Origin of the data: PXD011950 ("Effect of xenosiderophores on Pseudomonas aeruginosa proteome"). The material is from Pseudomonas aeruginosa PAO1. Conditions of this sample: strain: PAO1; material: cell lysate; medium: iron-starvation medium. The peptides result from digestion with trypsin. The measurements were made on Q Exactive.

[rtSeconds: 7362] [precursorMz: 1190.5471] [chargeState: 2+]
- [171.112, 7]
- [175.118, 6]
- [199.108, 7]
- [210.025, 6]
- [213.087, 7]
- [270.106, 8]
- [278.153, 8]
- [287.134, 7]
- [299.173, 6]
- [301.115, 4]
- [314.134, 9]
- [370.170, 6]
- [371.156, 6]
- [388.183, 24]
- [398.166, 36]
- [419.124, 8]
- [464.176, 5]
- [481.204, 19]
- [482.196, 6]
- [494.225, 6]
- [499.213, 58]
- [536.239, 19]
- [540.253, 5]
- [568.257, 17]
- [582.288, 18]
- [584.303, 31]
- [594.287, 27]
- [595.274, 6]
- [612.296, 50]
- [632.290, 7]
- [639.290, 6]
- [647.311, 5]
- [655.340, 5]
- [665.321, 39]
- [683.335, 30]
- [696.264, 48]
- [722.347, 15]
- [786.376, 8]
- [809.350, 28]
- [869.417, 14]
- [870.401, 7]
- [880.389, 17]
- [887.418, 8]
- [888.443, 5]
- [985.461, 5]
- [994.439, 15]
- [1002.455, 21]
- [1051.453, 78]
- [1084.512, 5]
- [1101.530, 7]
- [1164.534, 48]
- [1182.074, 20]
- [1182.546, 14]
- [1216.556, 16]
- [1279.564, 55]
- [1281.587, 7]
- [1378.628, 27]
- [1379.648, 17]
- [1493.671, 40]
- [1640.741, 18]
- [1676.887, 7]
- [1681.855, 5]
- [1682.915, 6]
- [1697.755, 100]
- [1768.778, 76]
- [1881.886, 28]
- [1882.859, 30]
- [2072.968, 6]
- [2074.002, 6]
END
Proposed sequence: TPDGQLAGFDVDIGNALC(cam)EEMK
Confidence in the match: firm
Elemental formula: C100H158N26O37S2; Theoretical neutral mass: 2379.0723 Da; Precursor mass error: +3.1 ppm; Matched intensity: 82%; Source protein: L-arginine-binding protein (aotJ, G3XD47); Protein's organism: Pseudomonas aeruginosa; Neutral mass: 2379.080 Da; Order not fixed by the main ion series: T1-P2, M21-K22
Assignments:
mz,ion
1697.76,y15+
1051.45,y9+
1768.78,y16+
499.21,b5+
1279.56,y11+
612.30,b6+
696.26,y5+
1164.53,y10+
1493.67,y13+
665.32,b7-H2O+
398.17,internal-PDGQ
584.30,a6+
683.34,b7+
809.35,y6+
1881.89,y17+
1378.63,y12+
594.29,b6-H2O+
1002.46,b10+
536.24,y4+
481.20,b5-H2O+
582.29,internal-PDGQLA
1640.74,y14+
880.39,y7+
1216.56,b12+
722.35,b8-H2O+
994.44,y8+
869.42,b9-H2O+
314.13,b3+
419.12,internal-C(cam)EE
278.15,y2+
887.42,b9+
270.11,internal-PDG
199.11,b2+
171.11,a2+
1101.53,b11+
213.09,internal-PD
870.40,b9-NH3+
482.20,b5-NH3+
595.27,b6-NH3+
299.17,internal-GQL
371.16,b4+
1084.51,b11-NH3+
655.34,a7+
301.12,internal-DGQ